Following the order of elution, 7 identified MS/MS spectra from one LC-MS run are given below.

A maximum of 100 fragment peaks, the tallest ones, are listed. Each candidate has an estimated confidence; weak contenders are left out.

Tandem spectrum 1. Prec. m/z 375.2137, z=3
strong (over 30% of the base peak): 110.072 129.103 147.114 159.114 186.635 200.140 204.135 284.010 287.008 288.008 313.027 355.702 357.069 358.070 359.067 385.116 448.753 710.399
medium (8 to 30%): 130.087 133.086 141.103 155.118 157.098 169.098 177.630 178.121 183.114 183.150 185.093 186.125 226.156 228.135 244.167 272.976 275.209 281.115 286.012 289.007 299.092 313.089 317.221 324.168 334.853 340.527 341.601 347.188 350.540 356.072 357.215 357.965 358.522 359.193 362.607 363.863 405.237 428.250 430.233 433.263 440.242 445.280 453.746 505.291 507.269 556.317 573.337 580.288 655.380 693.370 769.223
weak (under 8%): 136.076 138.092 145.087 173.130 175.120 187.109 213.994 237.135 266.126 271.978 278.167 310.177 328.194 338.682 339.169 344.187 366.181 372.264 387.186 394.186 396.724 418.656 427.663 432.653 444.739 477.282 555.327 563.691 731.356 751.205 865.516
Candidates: {"NLSVHQQLGK": "confident"}
Matched intensity: 39%
What each peak is:
ion	m/z
imm. H	110.072
y1-H2O	129.103
y1-NH3	130.087
y1	147.114
y3^2+	159.114
y2-H2O	186.125
y2-NH3	187.109
a2	200.140
y2	204.135
b2	228.135
y3	317.221
int SVH	324.168
y6-NH3^2+	347.188
y6^2+	355.702
int HQQ	394.186
y7-NH3^2+	396.724
y7^2+	405.237
y4-NH3	428.250
y8-NH3^2+	440.242
y4	445.280
y8^2+	448.753
y9^2+	505.291
int HQQL	507.269
y5-NH3	556.317
y5	573.337
y6-NH3	693.370
y6	710.399

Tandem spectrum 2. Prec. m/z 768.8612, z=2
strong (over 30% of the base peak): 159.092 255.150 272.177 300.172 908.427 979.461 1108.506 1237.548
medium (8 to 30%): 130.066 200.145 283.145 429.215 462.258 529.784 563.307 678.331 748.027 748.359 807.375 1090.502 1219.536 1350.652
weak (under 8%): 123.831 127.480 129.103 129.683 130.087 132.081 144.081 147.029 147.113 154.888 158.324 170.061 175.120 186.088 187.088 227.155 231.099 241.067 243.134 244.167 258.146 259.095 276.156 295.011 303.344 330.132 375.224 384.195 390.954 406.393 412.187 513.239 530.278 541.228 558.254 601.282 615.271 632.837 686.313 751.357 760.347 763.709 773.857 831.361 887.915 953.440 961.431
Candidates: {"WLEEATEDTSVEK": "confident"}
Matched intensity: 68%
What each peak is:
ion	m/z
y1-H2O	129.103
y1-NH3	130.087
y1	147.113
imm. W	159.092
int TE	231.099
int LE	243.134
y2-H2O	258.146
int EE	259.095
a2	272.177
y2	276.156
b2	300.172
int EEA	330.132
y3	375.224
b3	429.215
y4	462.258
b4	558.254
y5	563.307
y6	678.331
parent-NH3^2+	760.347
y7	807.375
y8	908.427
y9	979.461
y10-H2O	1090.502
y10	1108.506
y11-H2O	1219.536
y11	1237.548

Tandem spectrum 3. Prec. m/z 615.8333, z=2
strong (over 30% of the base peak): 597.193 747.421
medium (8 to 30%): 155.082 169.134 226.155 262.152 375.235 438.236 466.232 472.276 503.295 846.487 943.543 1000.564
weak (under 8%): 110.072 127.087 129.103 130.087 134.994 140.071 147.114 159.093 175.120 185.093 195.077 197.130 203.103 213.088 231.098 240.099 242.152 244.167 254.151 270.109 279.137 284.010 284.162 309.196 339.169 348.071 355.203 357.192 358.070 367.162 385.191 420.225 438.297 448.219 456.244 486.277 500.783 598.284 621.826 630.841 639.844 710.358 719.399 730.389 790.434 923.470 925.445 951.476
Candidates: {"ETGPVMLQISR": "confident"}
Matched intensity: 56%
What each peak is:
ion	m/z
int GP-CO	127.087
int GP	155.082
int PV-CO	169.134
y1	175.120
int PV	197.130
a2	203.103
b2-H2O	213.088
b2	231.098
int LQ	242.152
int GPV	254.151
y2	262.152
b3-H2O	270.109
b4-H2O	367.162
y3	375.235
int GPVM	385.191
b5-H2O	466.232
y8^2+	472.276
int MLQI	486.277
y9^2+	500.783
y4	503.295
b7-H2O	710.358
y6-NH3	730.389
y6	747.421
y7	846.487
y8	943.543
y9	1000.564

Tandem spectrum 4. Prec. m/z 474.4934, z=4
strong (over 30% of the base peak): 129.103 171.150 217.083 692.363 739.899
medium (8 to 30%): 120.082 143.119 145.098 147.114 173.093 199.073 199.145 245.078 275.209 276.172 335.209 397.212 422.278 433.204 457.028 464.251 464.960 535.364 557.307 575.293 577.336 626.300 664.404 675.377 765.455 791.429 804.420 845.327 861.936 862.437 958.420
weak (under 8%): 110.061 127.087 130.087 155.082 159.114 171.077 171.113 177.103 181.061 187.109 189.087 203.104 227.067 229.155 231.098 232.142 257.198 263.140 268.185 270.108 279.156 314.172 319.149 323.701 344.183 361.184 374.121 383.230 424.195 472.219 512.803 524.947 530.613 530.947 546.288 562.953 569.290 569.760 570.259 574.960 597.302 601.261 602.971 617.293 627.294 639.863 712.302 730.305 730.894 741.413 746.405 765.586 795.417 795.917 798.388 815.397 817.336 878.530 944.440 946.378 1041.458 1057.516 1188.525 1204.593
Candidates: {"ATDEEARDELTEIFKK": "confident"}
Matched intensity: 38%
What each peak is:
ion	m/z
imm. F	120.082
y1-H2O	129.103
y1-NH3	130.087
a2	145.098
y1	147.114
b2-H2O	155.082
b2	173.093
y2-H2O	257.198
y4^2+	268.185
b3-H2O	270.108
y2	275.209
y5-H2O^2+	323.701
int ELT	344.183
int DEE	374.121
y6^2+	383.230
y3	422.278
int EARD	472.219
y4	535.364
y14^3+	574.960
y14^3+ 13C	575.293
y10^2+	639.863
y5	664.404
y11^2+	675.377
y12-H2O^2+	730.894
y12^2+	739.899
y6	765.455
y13-H2O^2+	795.417
y13-H2O^2+ 13C	795.917
y13^2+	804.420
y14^2+	861.936
y14^2+ 13C	862.437
y7	878.530

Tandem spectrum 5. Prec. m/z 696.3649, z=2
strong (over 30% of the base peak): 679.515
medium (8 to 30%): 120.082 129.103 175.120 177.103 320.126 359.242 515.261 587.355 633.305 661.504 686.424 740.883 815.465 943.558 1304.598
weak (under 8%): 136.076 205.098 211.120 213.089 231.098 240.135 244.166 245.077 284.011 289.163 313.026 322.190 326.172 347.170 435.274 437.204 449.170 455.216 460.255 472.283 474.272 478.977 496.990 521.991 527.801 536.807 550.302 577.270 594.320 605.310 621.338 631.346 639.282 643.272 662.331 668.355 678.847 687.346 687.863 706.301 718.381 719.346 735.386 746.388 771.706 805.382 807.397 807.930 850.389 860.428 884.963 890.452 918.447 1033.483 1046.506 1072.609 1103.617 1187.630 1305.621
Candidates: {"GFDEKEVIDALR": "confident"}
Matched intensity: 36%
What each peak is:
ion	m/z
imm. F	120.082
y1	175.120
a2	177.103
b2	205.098
b3	320.126
y3	359.242
b4	449.170
y8^2+	472.283
y4	474.272
y9-H2O^2+	527.801
y9^2+	536.807
b5	577.270
y5	587.355
y10^2+	594.320
y6	686.424
parent-NH3^2+	687.863
b6	706.301
b7	805.382
y7	815.465
y8	943.558
b9	1033.483
y9	1072.609
y10	1187.630

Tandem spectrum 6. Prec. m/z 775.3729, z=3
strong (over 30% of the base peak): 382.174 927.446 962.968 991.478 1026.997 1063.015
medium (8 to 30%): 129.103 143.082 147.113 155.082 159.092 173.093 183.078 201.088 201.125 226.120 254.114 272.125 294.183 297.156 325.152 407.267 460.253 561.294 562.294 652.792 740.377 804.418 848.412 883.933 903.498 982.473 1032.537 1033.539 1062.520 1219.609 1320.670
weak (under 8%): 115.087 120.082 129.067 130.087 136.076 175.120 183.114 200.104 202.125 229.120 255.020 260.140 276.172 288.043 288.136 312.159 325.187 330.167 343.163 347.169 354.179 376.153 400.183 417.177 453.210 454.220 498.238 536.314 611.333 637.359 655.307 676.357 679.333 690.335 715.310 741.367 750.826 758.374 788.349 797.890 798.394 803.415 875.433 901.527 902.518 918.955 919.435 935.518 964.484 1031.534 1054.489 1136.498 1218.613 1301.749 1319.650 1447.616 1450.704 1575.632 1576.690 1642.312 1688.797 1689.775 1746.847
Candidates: {"EAAAGASATDEEARDELTEIFK": "confident"}
Matched intensity: 65%
What each peak is:
ion	m/z
int AA-CO	115.087
imm. F	120.082
int AG	129.067
y1-H2O	129.103
y1-NH3	130.087
int AA	143.082
y1	147.113
a2	173.093
b2-H2O	183.078
int AAG	200.104
b2	201.088
b3-H2O	254.114
b3	272.125
y2-H2O	276.172
y2	294.183
b4-H2O	325.152
b4	343.163
b5-H2O	382.174
b5	400.183
y3	407.267
b6-H2O	453.210
y4	536.314
y10^2+	611.333
y5	637.359
y12^2+	740.377
y13^2+	797.890
y13^2+ 13C	798.394
y14^2+	848.412
y15^2+	883.933
y16^2+	927.446
y17^2+	962.968
y18-H2O^2+	982.473
y18^2+	991.478
y19^2+	1026.997
y20^2+	1062.520
y20^2+ 13C	1063.015

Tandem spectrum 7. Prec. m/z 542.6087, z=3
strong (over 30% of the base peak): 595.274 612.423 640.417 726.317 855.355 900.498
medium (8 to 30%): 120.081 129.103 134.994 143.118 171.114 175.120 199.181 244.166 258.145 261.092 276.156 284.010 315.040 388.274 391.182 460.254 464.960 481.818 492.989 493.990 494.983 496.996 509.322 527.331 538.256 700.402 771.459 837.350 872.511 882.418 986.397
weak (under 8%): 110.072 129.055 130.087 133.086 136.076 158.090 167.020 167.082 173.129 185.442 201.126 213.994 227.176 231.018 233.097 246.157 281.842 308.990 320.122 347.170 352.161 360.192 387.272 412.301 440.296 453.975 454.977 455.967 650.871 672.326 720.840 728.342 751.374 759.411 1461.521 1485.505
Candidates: {"RAVISLMEMGFDEK": "confident"}
Matched intensity: 57%
What each peak is:
ion	m/z
imm. F	120.081
y1-H2O	129.103
y1-NH3	130.087
int AV-CO	143.118
int AV	171.114
int ME-CO	233.097
y2-H2O	258.145
int ME	261.092
y2	276.156
int GFD	320.122
y3	391.182
a4	412.301
b4	440.296
b5-H2O	509.322
b5	527.331
y4	538.256
y5	595.274
a6	612.423
b6	640.417
y6	726.317
b7	771.459
y7-H2O	837.350
y7	855.355
b8	900.498
y8	986.397

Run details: Sample origin: Homo sapiens. The data were collected using HCD fragmentation.